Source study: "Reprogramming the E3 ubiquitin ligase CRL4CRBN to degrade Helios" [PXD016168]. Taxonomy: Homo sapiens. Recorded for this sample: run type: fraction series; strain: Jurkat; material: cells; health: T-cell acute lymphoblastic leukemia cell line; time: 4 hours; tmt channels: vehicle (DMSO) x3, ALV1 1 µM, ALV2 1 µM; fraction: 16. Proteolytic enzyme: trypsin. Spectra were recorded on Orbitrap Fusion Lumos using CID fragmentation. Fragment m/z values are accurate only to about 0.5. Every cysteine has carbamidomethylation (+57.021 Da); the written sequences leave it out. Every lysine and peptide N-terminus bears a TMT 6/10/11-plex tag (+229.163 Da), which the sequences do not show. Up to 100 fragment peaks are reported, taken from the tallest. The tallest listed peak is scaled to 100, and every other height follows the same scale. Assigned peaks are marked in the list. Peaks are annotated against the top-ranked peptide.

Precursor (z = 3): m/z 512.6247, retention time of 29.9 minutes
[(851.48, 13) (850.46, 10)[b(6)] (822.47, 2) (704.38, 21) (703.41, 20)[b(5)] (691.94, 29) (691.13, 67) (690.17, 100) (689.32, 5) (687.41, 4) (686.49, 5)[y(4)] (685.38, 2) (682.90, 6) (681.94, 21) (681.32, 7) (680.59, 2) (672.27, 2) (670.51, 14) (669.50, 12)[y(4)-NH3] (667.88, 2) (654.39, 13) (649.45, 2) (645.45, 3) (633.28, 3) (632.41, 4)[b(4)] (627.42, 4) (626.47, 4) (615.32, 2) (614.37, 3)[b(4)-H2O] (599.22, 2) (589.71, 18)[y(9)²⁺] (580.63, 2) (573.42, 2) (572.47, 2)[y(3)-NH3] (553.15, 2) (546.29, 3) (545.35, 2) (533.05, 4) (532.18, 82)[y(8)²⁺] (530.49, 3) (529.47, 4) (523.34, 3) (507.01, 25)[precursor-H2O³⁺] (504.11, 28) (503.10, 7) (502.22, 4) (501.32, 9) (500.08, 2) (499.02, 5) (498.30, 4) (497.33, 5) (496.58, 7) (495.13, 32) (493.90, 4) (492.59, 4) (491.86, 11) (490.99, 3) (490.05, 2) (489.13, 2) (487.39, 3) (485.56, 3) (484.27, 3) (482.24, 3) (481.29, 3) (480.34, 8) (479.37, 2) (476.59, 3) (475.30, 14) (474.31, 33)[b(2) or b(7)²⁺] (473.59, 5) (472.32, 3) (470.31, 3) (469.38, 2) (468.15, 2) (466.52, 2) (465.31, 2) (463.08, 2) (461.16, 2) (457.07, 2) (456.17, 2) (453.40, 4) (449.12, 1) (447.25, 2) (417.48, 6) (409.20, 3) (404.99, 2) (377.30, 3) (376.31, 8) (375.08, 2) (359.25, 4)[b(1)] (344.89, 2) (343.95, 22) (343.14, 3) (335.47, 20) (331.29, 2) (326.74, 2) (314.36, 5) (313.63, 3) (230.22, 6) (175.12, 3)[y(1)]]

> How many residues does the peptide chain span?
Residues: 10.

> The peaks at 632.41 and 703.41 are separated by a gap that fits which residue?
The interval measures 71.00 and matches alanine (A), residue mass 71.04.

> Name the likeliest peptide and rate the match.
EDASAFPGKR
P(correct): 99%